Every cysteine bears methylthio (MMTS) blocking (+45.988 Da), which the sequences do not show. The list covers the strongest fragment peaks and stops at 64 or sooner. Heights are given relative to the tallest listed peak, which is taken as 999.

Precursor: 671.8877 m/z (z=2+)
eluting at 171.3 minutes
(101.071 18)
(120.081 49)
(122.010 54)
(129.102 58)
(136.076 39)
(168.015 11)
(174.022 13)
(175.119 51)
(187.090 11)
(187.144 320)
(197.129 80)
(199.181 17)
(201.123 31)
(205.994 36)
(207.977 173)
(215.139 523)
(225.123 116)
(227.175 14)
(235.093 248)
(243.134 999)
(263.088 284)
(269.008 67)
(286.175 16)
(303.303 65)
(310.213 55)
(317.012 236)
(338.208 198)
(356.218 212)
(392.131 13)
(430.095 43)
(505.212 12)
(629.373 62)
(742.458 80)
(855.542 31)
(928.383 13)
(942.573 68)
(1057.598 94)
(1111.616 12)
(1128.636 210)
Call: TIADSLINNLLR, probability 0.99
Modified residues: none
Formula: C58H103N17O19
Calculated mass: 1341.7616 Da
Mass error: -0.6 ppm
Share of listed intensity explained: 33%
Bond coverage: 7 of 11
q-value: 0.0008
Taxon: Mus musculus
Order not shown by the fragments: T1-I2, N8-L11
Peak annotations:
(101.071 18) ?
(120.081 49) ?
(122.010 54) ?
(129.102 58) ?
(136.076 39) ?
(168.015 11) ?
(174.022 13) ?
(175.119 51) y1
(187.090 11) ?
(187.144 320) a2
(197.129 80) b2-H2O
(199.181 17) ?
(201.123 31) ?
(205.994 36) ?
(207.977 173) ?
(215.139 523) b2
(225.123 116) ?
(227.175 14) ?
(235.093 248) ?
(243.134 999) ?
(263.088 284) ?
(269.008 67) ?
(286.175 16) b3
(303.303 65) ?
(310.213 55) ?
(317.012 236) ?
(338.208 198) ?
(356.218 212) ?
(392.131 13) ?
(430.095 43) ?
(505.212 12) ?
(629.373 62) y5
(742.458 80) y6
(855.542 31) y7
(928.383 13) ?
(942.573 68) y8
(1057.598 94) y9
(1111.616 12) y10-NH3
(1128.636 210) y10

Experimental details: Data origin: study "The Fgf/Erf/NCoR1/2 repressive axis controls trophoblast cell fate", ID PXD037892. The sample comes from Mus musculus. Sample details: strain: TSGFP trophoblast stem cell line; material: trophoblast stem cells; genotype: Tbl1x-3xFlag overexpression; treatment: PD0325901; dose: 3 µM; extract: anti-FLAG co-immunoprecipitation of nuclear extract, on-bead digest; method: Q Exactive HF. The protease here was trypsin. Fragmentation technique: HCD.